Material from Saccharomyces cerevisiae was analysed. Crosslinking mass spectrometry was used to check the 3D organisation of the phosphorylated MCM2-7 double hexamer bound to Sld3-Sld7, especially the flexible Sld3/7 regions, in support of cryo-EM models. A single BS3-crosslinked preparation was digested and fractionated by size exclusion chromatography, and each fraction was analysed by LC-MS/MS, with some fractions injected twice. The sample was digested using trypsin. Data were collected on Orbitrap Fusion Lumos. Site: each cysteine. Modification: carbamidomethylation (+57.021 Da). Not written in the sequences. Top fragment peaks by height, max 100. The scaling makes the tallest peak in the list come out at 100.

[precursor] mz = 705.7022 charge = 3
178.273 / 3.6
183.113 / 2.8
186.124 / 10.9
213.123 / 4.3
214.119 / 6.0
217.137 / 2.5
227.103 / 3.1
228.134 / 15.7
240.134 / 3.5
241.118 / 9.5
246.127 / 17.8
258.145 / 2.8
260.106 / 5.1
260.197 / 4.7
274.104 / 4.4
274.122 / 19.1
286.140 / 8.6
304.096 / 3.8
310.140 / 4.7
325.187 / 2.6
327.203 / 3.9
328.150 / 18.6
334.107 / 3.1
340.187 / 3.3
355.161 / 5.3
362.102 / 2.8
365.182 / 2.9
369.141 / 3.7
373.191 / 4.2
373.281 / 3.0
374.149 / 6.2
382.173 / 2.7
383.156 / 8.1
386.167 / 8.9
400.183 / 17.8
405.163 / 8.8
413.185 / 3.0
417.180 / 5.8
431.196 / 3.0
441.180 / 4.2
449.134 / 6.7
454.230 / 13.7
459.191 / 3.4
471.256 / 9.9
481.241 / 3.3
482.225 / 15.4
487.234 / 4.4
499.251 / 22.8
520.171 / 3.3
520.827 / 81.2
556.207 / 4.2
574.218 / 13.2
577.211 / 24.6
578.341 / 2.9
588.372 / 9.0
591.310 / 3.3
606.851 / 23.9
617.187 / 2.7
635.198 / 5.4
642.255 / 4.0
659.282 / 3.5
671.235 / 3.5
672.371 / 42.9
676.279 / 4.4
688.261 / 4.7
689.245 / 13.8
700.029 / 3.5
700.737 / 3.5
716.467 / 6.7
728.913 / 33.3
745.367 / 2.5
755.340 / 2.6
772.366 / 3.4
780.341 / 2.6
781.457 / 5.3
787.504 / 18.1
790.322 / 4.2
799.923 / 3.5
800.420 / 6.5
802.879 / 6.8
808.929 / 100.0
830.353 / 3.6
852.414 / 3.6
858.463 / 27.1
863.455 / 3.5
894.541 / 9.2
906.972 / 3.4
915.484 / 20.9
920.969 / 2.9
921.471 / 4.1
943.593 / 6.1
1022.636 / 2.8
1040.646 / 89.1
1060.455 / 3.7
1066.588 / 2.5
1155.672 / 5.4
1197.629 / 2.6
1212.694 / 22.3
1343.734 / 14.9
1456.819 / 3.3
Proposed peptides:
  GDINVCLMGDPGVAKSQLLK: 99%
Modified residues: only the fixed ones
Calculated monoisotopic mass: 2114.0864 Da
Mass error: -0.8 ppm
Cleavages seen: 14 of 19
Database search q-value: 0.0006
What each peak is: {"808.929": "y15^2", "1040.646": "y10", "520.827": "y10^2", "672.371": "y13^2", "728.913": "y14^2", "858.463": "y16^2", "606.851": "y12^2", "499.251": "b5", "1212.694": "y12", "915.484": "y17^2", "274.122": "internal CL", "787.504": "y7", "400.183": "b4", "246.127": "internal CL-CO", "228.134": "internal IN", "482.225": "b5-NH3", "1343.734": "y13", "186.124": "internal NV-CO", "471.256": "a5", "588.372": "y5", "405.163": "internal CLM", "286.140": "b3", "383.156": "b4-NH3", "716.467": "y6", "800.420": "y15-NH3^2", "374.149": "internal NVC", "943.593": "y9", "214.119": "internal NV", "417.180": "internal LMGD", "1155.672": "y11", "260.106": "internal VC", "260.197": "y2", "487.234": "internal INVC", "373.191": "internal VCL", "642.255": "b6-NH3", "327.203": "internal INV", "304.096": "internal MGD", "799.923": "y15-H2O^2", "659.282": "b6", "700.029": "prec-NH3^3", "772.366": "b7", "906.972": "y17-NH3^2", "1456.819": "y14", "481.241": "b5-H2O", "373.281": "y3", "578.341": "y11^2", "258.145": "a3", "1022.636": "y10-H2O", "382.173": "b4-H2O", "325.187": "internal PGVA", "755.340": "b7-NH3"}